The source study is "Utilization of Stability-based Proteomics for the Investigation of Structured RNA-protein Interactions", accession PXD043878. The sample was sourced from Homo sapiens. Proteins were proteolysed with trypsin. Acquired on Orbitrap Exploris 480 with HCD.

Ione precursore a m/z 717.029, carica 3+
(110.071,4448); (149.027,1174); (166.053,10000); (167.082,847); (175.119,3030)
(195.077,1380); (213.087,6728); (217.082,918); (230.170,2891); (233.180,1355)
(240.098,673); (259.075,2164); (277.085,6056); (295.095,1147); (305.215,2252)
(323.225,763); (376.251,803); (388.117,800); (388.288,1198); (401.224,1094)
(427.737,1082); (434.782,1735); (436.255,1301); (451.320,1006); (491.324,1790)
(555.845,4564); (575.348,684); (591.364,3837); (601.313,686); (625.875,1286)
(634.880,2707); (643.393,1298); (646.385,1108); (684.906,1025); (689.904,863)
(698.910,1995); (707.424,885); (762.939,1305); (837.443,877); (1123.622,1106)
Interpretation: [TMTpro]-MK[TMTpro]LEASQQNSEEM[Oxidation], 99%
PTMs: a TMTpro tag on the N-terminus, a TMTpro tag on K2 and oxidation on M13
Elemental formula: C76[13C]14H151N19[15N]4O32S2
Monoisotopic mass: 2148.0688 Da
From protein: B-cell CLL/lymphoma 7 protein family member A (BCL7A, Q4VC05)
Residues: 198-210
Taxon: Homo sapiens
Precursor neutral mass: 2148.065 Da
Stretches of unproven order: N9-E11
Peaks accounted for:
166.053 → y1
217.082 → internal-SE
277.085 → y2-H2O
295.095 → y2
305.215 → whole tag
434.782 → b2^2+
436.255 → b1
491.324 → b3^2+
555.845 → b4^2+
591.364 → b5^2+
625.875 → b6-H2O^2+
634.880 → b6^2+
689.904 → b7-H2O^2+
698.910 → b7^2+
762.939 → b8^2+